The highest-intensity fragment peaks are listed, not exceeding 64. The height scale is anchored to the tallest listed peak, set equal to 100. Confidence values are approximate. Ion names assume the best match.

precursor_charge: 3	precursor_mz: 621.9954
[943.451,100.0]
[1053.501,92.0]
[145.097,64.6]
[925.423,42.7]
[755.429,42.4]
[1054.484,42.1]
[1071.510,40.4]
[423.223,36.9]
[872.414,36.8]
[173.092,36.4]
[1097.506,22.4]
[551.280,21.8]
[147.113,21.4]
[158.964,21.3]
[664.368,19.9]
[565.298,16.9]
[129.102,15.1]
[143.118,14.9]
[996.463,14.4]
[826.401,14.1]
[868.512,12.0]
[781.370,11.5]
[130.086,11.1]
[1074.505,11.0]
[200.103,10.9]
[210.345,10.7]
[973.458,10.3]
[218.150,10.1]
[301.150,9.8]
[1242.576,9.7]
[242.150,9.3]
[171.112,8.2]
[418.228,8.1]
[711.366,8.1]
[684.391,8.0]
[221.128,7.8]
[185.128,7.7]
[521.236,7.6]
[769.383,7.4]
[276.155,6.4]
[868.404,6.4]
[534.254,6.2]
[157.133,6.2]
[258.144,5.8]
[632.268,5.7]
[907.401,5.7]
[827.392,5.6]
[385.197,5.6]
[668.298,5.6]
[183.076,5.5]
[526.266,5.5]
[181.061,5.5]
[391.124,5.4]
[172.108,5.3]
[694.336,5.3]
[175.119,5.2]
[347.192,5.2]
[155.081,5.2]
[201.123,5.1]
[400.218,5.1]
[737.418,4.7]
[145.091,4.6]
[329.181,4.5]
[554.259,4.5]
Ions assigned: 147.113 y1 | 218.150 y2 | 347.192 y3 | 418.228 y4 | 565.298 y5 | 694.336 y6 | 781.370 y7 | 868.404 y8 | 925.423 y9 | 996.463 y10 | 684.391 b6 | 755.429 b7 | 868.512 b8 | 129.102 y1-H2O | 130.086 y1-NH3 | 201.123 y2-NH3 | 329.181 y3-H2O | 400.218 y4-H2O | 737.418 b7-H2O | 242.150 internal LAG
Top candidate: LKEELAALAGSSEFAEAK
Confidence in the match: 99%
Molecular formula: C82H134N20O29 | Precursor mass error: +1.0 ppm | Cleavages seen: 12 of 17 | Source protein: Uncharacterized protein (NVIE_010770, A0A060HF91) | Taxon: Nitrososphaera viennensis | Neutral mass: 1862.964 Da | Stretches of unproven order: L1-A6

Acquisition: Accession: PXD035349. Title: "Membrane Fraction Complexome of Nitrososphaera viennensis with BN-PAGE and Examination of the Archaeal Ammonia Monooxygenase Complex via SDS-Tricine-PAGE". The sample was sourced from Nitrososphaera viennensis EN76. Sample details: strain: EN76; material: membrane fraction; medium: freshwater medium with ammonium chloride and pyruvate; setting: continuous bioreactor culture; extract: n-dodecyl-beta-D-maltoside solubilised membrane proteins, gel bands. The peptides come from proteins digested with trypsin. The instrument in this experiment was Q Exactive HF. Fragment m/z values are singly charged equivalents where a charge could be assigned, and as recorded otherwise.